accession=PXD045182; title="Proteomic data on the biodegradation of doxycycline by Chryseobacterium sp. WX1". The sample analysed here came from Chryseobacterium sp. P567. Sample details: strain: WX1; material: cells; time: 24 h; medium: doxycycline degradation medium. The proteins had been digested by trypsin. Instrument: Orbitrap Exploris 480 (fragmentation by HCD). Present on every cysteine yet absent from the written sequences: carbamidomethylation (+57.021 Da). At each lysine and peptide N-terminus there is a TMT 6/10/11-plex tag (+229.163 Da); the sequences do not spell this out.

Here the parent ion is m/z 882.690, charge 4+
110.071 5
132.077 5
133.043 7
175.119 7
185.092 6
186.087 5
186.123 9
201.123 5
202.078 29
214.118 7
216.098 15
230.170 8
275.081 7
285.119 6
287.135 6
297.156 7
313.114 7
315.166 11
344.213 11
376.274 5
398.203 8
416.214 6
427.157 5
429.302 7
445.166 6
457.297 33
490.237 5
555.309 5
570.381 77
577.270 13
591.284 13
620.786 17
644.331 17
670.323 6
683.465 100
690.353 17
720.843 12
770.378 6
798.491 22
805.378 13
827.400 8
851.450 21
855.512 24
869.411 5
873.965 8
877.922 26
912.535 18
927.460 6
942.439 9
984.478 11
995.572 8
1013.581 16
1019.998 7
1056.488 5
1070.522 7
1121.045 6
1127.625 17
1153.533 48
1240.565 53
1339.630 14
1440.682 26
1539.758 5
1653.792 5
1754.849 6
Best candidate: NILIN[Deamidated]GGTNCTTANVTNVTVSPNHDVTNSNR
Confidence: 0.99
Competing matches: n/a
Monoisotopic mass: 3526.7273 Da | Explained intensity: 88% | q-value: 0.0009 | Protein match: Gliding motility-associated C-terminal domain-containing protein (EU348_08510, A0A411DLG3) | Residues: 68-98 | Neutral mass: 3526.731 Da | Residues whose order the peaks leave open: N28-N30
Interpreted peaks: 175.119 y1, 490.237 y4, 591.284 y5, 690.353 y6, 805.378 y7, 942.439 y8, 1056.488 y9, 1153.533 y10, 577.270 y10^2+, 1240.565 y11, 620.786 y11^2+, 1339.630 y12, 670.323 y12^2+, 1440.682 y13, 720.843 y13^2+, 1539.758 y14, 770.378 y14^2+, 1653.792 y15, 827.400 y15^2+, 1754.849 y16, 877.922 y16^2+, 927.460 y17^2+, 984.478 y18^2+, 1019.998 y19^2+, 1070.522 y20^2+, 1121.045 y21^2+, 344.213 b1, 457.297 b2, 570.381 b3, 683.465 b4, 798.491 b5, 855.512 b6, 912.535 b7, 1013.581 b8, 1127.625 b9, 869.411 y16-17^2+, 995.572 b8-18, 429.302 a2, 185.092 internal SP, 186.087 internal AN, 186.123 internal NV-28, 201.123 internal VT, 214.118 internal NV, 216.098 internal TN, 275.081 internal NC, 287.135 internal TAN, 297.156 internal NVT-18, 315.166 internal NVT, 398.203 internal VSPN, 416.214 internal TNVT, 110.071 immonium H, 133.043 immonium C(cam), 230.170 whole tag